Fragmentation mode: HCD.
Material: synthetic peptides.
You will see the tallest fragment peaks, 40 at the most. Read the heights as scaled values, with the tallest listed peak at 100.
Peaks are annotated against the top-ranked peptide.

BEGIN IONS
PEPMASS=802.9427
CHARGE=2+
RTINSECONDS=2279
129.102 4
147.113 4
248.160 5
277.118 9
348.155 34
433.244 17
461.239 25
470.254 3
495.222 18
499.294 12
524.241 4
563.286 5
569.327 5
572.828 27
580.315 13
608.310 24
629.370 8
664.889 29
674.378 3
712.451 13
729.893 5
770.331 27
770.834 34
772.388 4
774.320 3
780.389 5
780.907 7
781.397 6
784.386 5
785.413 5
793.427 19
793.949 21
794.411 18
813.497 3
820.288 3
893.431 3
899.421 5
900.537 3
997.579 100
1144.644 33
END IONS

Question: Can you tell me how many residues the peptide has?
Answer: The peptide has 14 residues.

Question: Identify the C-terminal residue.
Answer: Lysine, written K.

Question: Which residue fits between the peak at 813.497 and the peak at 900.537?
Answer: The gap comes to 87.040. The residue that fits is serine (S), residue mass 87.032.

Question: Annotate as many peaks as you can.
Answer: 129.102 = y1-18 | 147.113 = y1 | 277.118 = b2 | 348.155 = b3 | 433.244 = a4 | 461.239 = b4 | 499.294 = y9^2 | 572.828 = y10^2 | 580.315 = a5 | 608.310 = b5 | 629.370 = y11^2 | 664.889 = y12^2 | 712.451 = y6 | 729.893 = b13^2 | 813.497 = y7 | 893.431 = b8 | 900.537 = y8 | 997.579 = y9 | 1144.644 = y10

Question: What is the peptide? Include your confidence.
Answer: FEAIFPSTPQARLK - 0.99

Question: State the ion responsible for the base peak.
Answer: The peak at m/z 997.579 is y9: the last 9 residues (PSTPQARLK), charge 1+.